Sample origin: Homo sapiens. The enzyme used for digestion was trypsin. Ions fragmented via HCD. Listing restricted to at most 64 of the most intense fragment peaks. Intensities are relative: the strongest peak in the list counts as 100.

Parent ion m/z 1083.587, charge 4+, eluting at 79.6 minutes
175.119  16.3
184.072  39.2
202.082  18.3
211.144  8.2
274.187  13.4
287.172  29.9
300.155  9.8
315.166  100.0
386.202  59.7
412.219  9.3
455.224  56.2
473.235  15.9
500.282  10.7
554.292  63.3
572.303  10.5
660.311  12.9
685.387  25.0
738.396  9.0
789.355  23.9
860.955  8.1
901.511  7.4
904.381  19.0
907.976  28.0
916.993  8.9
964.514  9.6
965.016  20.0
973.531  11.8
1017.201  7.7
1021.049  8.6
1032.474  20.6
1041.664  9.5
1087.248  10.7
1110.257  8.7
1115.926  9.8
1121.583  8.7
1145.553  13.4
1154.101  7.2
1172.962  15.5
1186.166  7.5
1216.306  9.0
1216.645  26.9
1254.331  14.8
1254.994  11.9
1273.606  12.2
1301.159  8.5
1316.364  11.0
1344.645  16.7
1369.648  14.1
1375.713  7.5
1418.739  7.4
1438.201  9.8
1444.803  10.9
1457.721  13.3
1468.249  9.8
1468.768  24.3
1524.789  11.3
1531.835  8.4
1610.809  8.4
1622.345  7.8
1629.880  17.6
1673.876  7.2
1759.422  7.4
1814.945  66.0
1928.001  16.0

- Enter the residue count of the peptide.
  Its length is 39 residues.

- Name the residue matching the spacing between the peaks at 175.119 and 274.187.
  The two peaks differ by 99.068; this matches valine (V), residue mass 99.068.

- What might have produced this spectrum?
  [Carbamyl]-SALASVIMGLSPILGKDNTIEHLLPLFLAQLKDEC[Carbamidomethyl]PEVR (prob. 99%)

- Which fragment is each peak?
  * 175.119 = y1
* 184.072 = b2-H2O
* 202.082 = b2
* 211.144 = int PI
* 274.187 = y2
* 287.172 = a3
* 315.166 = b3
* 386.202 = b4
* 455.224 = b5-H2O
* 473.235 = b5
* 500.282 = y4
* 554.292 = b6-H2O
* 572.303 = b6
* 660.311 = y5
* 685.387 = b7
* 789.355 = y6
* 904.381 = y7
* 907.976 = y15²⁺
* 964.514 = y16²⁺
* 965.016 = y16²⁺ iso1
* 1021.049 = y17²⁺
* 1032.474 = y8
* 1115.926 = y29³⁺
* 1145.553 = y9
* 1154.101 = y19²⁺
* 1216.306 = y32³⁺
* 1216.645 = y32³⁺ iso1
* 1273.606 = y10
* 1344.645 = y11
* 1375.713 = y23²⁺
* 1457.721 = y12
* 1468.249 = y25²⁺
* 1524.789 = y26²⁺
* 1629.880 = y28²⁺
* 1814.945 = y15
* 1928.001 = y16

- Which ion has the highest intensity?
  The ion b3 gives the peak at m/z 315.166; it corresponds to the first 3 residues (SAL), charge 1+.

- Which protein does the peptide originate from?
  Serine/threonine-protein phosphatase 2A 65 kDa regulatory subunit A alpha isoform (PPP2R1A, P30153), residues 343 to 381.

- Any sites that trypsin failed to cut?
  2 missed, following K16 and K32.